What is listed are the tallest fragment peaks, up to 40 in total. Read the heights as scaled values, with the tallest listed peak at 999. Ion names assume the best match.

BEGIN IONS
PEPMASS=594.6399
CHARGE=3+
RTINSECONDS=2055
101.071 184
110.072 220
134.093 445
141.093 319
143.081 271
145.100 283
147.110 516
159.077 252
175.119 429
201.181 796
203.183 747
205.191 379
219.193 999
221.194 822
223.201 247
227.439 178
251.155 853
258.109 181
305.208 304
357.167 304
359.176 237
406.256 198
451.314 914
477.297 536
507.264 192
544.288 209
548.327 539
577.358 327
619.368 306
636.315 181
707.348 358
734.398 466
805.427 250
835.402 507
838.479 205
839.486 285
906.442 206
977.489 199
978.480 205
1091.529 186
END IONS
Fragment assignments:
- y1, 175.12
- int. AAN(deam), 258.11
- b1, 406.26
- b2, 477.30
- y4, 507.26
- b3, 548.33
- b4, 619.37
- y5, 636.32
- y6, 707.35
- b5, 734.40
- b6, 805.43
- y8, 835.40
- y9, 906.44
- y10, 977.49
Putative peptide: (itraq8)-TAAAN(deam)AAAGAAENAFR
P(correct): 0.99
Not ruled out: nothing close
Chemical formula: C68[13C]7H120N23[15N]O26
Calculated monoisotopic mass: 1780.9011 Da
Share of listed intensity explained: 30%
Organism: Capra hircus
Precursor neutral mass: 1780.898 Da
Order taken from the database: G9-A10, N13-F15

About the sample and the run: Sample organism: Capra hircus. Experimental condition: strain: Anhui white goat; material: ovary; itraq mix: prepubertal and pubertal ovaries. Peptides were generated by digestion with trypsin. The peptides were measured on Q Exactive HF.